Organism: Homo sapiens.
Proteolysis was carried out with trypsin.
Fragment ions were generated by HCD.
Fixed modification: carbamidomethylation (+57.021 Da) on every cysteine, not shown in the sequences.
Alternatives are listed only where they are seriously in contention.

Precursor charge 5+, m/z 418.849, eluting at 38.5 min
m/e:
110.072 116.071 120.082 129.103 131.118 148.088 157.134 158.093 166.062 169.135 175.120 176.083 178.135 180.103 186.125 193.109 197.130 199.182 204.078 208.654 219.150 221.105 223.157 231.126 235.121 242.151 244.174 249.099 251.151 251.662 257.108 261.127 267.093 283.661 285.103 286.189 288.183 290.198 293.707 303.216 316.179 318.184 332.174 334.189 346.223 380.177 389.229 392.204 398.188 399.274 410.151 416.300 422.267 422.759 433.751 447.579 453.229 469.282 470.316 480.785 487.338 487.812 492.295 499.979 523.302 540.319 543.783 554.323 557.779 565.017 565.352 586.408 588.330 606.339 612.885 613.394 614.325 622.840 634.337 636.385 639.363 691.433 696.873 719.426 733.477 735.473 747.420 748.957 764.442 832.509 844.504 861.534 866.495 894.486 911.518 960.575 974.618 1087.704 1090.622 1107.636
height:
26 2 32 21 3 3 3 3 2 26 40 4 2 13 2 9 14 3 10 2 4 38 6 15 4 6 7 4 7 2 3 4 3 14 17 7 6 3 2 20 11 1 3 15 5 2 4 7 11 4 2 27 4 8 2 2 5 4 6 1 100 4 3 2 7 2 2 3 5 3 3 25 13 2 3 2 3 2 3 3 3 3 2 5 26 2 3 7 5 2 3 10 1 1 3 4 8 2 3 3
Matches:
1) IM[Oxidation]HPVSGKHILQFVAIKR	confident, 99%
Modifications: oxidation on M2
Elemental formula: C96H160N28O22S
Matched intensity: 60%
Bonds covered: 13 of 17
Source protein: ADP-ribose pyrophosphatase, mitochondrial (NUDT9, Q9BW91)
Protein positions: 187-204
Order taken from the database: I1-M2, P4-V5, S6-K8
Ion assignments:
- y4, 487.338
- y1, 175.120
- imm F, 120.082
- y3, 416.300
- y6, 733.477
- imm H, 110.072
- y5, 586.408
- y2, 303.216
- internal M[Oxidation]H, 285.103
- b3-CH4SO, 334.189
- b2-CH4SO, 197.130
- b3, 398.188
- y7, 861.534
- y7-NH3 2+, 422.759
- y8, 974.618
- internal HI, 251.151
- y2-NH3, 286.189
- y4 2+, 244.174
- y13 2+, 748.957
- y4-NH3, 470.316
- internal HI-CO, 223.157
- internal LQ, 242.151
- internal HP, 235.121
- internal PVSGK, 469.282
- b2, 261.127
- y8 2+, 487.812
- y3-NH3, 399.274
- internal HILQ, 492.295
- y7-NH3, 844.504
- y1-NH3, 158.093
- y15 3+ isotope, 565.352
- internal M[Oxidation]H-CO, 257.108
- y10 2+, 612.885
- y15 3+, 565.017
- b6-H2O 2+, 332.174
- y3 2+, 208.654
- b11-H2O 2+, 606.339
- internal GK, 186.125
- y9, 1087.704
- y5 2+, 293.707
- b3-H2O, 380.177
- internal FVA, 318.184